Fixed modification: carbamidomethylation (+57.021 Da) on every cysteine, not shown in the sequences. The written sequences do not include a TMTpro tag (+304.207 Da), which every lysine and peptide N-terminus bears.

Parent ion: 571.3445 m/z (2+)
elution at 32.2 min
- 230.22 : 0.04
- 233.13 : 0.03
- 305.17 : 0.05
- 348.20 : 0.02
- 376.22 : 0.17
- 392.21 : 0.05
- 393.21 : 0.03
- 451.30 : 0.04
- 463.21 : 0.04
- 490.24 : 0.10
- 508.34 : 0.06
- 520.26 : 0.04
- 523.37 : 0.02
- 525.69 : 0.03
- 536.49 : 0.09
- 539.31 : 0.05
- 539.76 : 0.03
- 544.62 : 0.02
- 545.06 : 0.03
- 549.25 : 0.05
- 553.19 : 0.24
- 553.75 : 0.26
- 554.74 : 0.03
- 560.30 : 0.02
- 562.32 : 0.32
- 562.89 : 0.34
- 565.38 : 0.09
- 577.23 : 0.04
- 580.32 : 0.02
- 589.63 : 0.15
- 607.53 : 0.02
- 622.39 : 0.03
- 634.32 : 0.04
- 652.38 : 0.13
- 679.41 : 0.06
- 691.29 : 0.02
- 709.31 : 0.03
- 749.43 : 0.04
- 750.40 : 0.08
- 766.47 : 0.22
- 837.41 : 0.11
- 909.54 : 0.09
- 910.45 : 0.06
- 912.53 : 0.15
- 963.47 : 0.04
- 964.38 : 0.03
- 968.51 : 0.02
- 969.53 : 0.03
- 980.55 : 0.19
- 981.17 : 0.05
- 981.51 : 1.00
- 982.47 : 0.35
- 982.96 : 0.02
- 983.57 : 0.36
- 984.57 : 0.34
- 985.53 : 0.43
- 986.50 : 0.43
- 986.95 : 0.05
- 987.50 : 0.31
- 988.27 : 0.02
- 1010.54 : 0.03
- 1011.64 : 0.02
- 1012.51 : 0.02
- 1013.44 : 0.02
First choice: AGSGGGK
Conf.: 98%
Molecular formula: C36[13C]14H86N10[15N]4O15
Monoisotopic mass: 1140.6748 Da
Precursor error: -0.3 ppm
Explained intensity: 17%
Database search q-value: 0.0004
From protein: Protein kinase domain-containing protein (KY5_6514c, A0A291QIX6)
Species: Streptomyces formicae
Observed mass: 1140.674 Da
Order not fixed by the main ion series: none
Assigned peaks: 348.20 [a1], 376.22 [b1], 451.30 [y1], 490.24 [y2-H2O], 508.34 [y2], 520.26 [b3], 562.32 [prec-H2O²⁺], 565.38 [y3], 577.23 [b4], 622.39 [y4], 634.32 [b5], 709.31 [y5], 749.43 [y6-NH3], 766.47 [y6]

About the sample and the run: Sample from Streptomyces formicae. Sample details: material: whole-cell biomass; medium: SFM agar; time: 5 days growth. Proteolytic enzyme: trypsin. Spectra were recorded on Orbitrap Eclipse using CID fragmentation. Fragments were measured at unit resolution, so match them within 0.5 m/z.